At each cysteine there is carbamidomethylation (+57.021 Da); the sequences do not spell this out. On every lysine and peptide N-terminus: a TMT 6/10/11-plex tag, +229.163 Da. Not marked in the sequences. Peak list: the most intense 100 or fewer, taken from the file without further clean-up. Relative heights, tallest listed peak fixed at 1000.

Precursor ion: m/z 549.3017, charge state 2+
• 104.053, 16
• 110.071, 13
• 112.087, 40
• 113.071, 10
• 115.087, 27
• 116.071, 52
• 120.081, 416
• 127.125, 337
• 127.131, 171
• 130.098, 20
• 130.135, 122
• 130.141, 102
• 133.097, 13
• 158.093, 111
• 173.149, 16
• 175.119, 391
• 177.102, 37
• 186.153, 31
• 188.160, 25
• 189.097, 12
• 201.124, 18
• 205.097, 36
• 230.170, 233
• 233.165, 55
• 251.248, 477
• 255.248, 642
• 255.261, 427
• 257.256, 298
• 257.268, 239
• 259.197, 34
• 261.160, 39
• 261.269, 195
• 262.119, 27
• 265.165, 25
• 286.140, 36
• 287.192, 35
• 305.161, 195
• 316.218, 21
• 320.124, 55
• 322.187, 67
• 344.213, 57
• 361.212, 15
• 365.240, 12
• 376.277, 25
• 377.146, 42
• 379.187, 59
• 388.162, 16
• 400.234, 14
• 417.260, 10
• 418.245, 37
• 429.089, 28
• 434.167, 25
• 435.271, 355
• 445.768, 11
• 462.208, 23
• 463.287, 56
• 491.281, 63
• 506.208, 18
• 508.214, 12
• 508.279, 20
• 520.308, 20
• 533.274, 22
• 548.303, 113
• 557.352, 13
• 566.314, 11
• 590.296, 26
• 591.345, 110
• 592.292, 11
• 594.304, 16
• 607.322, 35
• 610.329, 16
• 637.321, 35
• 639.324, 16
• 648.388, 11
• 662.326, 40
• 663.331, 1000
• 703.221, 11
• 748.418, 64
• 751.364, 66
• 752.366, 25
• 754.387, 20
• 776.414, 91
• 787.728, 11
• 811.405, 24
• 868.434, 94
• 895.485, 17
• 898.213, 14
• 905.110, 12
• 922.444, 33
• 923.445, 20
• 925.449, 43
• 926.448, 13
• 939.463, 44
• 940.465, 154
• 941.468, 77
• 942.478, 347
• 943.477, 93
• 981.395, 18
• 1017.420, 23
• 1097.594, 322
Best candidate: GGFGDLFR
How sure: near certain
Molecular formula: C48[13C]4H77N12[15N]O13
Error: +1.8 ppm
Matched intensity: 51%
Backbone bonds with an ion: 6 of 7
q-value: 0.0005
Observed mass: 1096.589 Da
Peak labels:
175.12,y(1)
322.19,y(2)
435.27,y(3)
607.32,y(5)
754.39,y(6)
811.41,y(7)
287.19,b(1)
344.21,b(2)
491.28,b(3)
663.33,b(5)
776.41,b(6)
158.09,y(1)-NH3
305.16,y(2)-NH3
417.26,y(3)-H2O
418.25,y(3)-NH3
533.27,y(4)-NH3
590.30,y(5)-NH3
259.20,a(1)
316.22,a(2)
463.29,a(3)
748.42,a(6)
1097.59,p
262.12,int GFG
286.14,int GDL
320.12,int FGD
377.15,int GFGD
112.09,imm R-NH3
120.08,imm F
230.17,intact tag
127.13,tag reporter
127.13,tag reporter
130.14,tag reporter
130.14,tag reporter

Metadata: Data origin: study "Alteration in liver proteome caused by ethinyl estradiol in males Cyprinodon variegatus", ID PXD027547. The analysed material came from Cyprinodon variegatus. Experimental condition: run type: fraction series; material: liver; sex: male; TMT mix: 5 ethinyl estradiol 100 ng/L pools and 5 solvent control (DMSO) pools; time: 7 days exposure. The proteins were cleaved with trypsin. Recorded on LTQ Orbitrap Elite.